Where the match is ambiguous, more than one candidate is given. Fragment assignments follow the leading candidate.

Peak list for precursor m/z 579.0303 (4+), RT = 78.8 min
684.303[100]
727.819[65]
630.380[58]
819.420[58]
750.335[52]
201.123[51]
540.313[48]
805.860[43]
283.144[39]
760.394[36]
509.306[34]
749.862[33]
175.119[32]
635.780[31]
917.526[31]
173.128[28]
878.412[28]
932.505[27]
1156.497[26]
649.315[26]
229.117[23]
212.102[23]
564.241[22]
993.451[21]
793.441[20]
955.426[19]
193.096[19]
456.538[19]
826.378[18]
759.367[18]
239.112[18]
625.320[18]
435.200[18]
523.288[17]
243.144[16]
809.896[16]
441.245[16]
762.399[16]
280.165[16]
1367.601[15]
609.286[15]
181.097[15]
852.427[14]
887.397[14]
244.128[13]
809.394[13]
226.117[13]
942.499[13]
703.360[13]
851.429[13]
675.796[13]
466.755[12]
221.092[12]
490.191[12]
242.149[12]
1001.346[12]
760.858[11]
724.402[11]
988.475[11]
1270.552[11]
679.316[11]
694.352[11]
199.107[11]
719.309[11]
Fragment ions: 175.12: y1 | 435.20: y3 | 564.24: y4 | 878.41: y6 | 993.45: y7 | 1156.50: y8 | 1270.55: y9 | 635.78: y9++ | 1367.60: y10 | 684.30: y10++ | 456.54: y10+++ | 727.82: y11++ | 805.86: y13++ | 887.40: y14++ | 243.14: b2 | 441.25: b4 | 540.31: b5 | 760.39: b7 | 675.80: y10-NH3++ | 719.31: y11-NH3++ | 226.12: b2-NH3 | 523.29: b5-NH3 | 173.13: int. TV-CO | 181.10: int. PT-H2O | 193.10: int. YG-CO | 199.11: int. PT | 201.12: int. TV | 212.10: int. PN | 221.09: int. YG | 244.13: int. DK | 490.19: int. PNYD
Candidate: NKPTVYGVSPNYDKWEMER
Certainty: very strong, 99%
Molecular formula: C103H153N27O32S; Calculated monoisotopic mass: 2312.0896 Da; Mass error: +1.1 ppm; Protein match: Tyrosine-protein kinase ABL1 (ABL1, P00519); Order taken from the database: N1-K2, P3-T4, K14-W15, M17-E18

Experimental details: Organism: Homo sapiens. Conditions of this sample: strain: K562; treatment: none (nuclear proteome); extract: nuclear extract, FASP digest; method: label-free, SAX fractionation; fraction: SAX pH 5. Peptides were generated by digestion with trypsin. Ions fragmented via HCD.